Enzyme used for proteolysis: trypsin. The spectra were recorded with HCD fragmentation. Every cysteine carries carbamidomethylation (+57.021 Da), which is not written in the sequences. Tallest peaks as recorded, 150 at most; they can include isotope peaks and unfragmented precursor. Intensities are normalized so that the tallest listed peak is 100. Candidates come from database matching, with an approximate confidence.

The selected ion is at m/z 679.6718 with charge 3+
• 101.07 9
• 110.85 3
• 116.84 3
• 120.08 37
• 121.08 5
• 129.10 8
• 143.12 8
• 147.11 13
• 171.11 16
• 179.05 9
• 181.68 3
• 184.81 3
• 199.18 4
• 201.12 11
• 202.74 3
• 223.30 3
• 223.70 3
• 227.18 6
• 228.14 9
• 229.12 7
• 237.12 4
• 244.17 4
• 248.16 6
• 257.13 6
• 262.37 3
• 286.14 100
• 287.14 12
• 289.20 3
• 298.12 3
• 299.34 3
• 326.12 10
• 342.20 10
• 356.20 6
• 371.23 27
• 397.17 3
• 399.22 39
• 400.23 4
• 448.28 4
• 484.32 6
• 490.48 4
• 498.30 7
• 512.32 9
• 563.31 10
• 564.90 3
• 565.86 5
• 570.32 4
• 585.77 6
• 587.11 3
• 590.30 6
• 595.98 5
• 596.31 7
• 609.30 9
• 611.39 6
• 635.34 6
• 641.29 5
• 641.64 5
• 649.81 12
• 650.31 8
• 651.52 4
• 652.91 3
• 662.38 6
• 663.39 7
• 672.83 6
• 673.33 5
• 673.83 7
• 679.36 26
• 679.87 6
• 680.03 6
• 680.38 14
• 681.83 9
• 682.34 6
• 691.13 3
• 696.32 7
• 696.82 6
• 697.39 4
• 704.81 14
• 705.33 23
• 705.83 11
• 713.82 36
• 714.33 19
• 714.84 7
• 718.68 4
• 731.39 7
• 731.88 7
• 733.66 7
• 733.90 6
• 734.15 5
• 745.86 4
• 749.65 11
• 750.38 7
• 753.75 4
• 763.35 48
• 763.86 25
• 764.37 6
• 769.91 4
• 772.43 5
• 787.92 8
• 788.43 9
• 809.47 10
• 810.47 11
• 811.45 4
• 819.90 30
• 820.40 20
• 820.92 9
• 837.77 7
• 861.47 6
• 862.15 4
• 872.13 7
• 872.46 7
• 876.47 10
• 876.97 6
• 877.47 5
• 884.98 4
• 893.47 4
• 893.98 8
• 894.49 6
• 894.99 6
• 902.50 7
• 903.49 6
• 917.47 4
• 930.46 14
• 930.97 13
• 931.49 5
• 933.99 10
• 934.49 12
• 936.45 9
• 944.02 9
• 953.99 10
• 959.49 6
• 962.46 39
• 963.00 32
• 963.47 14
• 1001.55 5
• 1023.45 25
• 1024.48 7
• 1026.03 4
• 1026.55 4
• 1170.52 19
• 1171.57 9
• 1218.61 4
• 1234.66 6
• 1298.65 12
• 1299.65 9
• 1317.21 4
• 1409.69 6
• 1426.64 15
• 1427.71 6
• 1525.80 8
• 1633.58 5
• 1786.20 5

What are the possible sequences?
IGDLLVQQFSGENGERM(+15.99)K (confidence 99%)

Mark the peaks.
101.07 [Q immonium]; 120.08 [F immonium]; 121.08 [F immonium isotope]; 129.10 [y1-H2O+]; 143.12 [a2+]; 147.11 [y1+]; 171.11 [b2+]; 199.18 [internal-LL-CO]; 201.12 [internal-DL-CO]; 227.18 [internal-LL]; 228.14 [internal-VQ]; 229.12 [internal-DL]; 257.13 [internal-QQ]; 286.14 [b3+]; 287.14 [b3+ isotope]; 342.20 [internal-DLL]; 371.23 [a4+]; 399.22 [b4+]; 400.23 [b4+ isotope]; 484.32 [a5+]; 512.32 [b5+]; 704.81 [y12-H2O++]; 713.82 [y12++]; 714.33 [y12++ isotope]; 763.35 [y13++]; 763.86 [y13++ isotope]; 819.90 [y14++]; 820.40 [y14++ isotope]; 930.46 [y17-CH4SO++]; 930.97 [y17-CH4SO++ isotope]; 962.46 [y17++]; 1023.45 [y9+]; 1170.52 [y10+]; 1426.64 [y12+]